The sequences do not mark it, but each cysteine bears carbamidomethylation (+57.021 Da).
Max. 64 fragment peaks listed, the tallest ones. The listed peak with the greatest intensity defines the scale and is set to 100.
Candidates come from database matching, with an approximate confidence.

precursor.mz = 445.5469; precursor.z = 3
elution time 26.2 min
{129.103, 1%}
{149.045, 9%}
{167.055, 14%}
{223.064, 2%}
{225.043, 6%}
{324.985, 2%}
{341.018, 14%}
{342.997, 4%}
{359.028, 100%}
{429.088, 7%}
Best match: KGLDQM[+15.9949]ADSPEK
ID confidence: 60%
Competing matches: other (confidence 40%)
Assigned peaks: 129.103: y1-H2O

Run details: Origin (species): Segatella baroniae B14. Sample conditions: strain: B14; material: cells; medium: M2-B. Enzyme: trypsin. Fragmentation was carried out by HCD, with Q Exactive HF as the instrument.